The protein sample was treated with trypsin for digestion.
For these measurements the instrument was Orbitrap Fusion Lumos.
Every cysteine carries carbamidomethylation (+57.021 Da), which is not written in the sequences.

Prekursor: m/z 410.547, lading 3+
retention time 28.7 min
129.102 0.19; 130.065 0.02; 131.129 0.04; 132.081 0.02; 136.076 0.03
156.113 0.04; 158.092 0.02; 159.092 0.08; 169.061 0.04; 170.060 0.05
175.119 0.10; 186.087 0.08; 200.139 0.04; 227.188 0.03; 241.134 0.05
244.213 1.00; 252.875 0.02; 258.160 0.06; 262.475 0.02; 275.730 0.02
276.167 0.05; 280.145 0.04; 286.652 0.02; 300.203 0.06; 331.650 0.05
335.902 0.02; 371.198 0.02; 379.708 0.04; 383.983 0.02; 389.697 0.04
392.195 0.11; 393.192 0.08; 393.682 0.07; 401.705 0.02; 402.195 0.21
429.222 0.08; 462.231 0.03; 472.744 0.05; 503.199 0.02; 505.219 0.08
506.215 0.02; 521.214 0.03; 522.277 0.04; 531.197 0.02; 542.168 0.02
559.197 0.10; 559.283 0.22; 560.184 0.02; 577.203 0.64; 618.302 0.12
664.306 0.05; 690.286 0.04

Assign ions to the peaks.
- y1 +R, 175.119
- y2 +T, 276.167
- y4 +GE, 462.231
- y5 +P, 559.283
- y5^2+, 280.145
- y7^2+ +AK, 379.708
- y9^2+ +GE, 472.744
- y10^2+ +V, 522.277
- y1-NH3, 158.092
- y7-NH3^2+, 371.198
- a2, 258.160
- imm. W, 159.092

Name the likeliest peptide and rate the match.
WVGEAKPGETR, 0.99

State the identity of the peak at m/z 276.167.
m/z 276.167: y2, the last 2 residues (TR), charge 1+.

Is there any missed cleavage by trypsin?
Zero missed sites.

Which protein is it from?
Long-chain-fatty-acid--CoA ligase, putative (EHI_147010, C4M8T2), residues 33 to 43.

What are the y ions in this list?
y1, y2, y4, y5, y7, y9 and y10.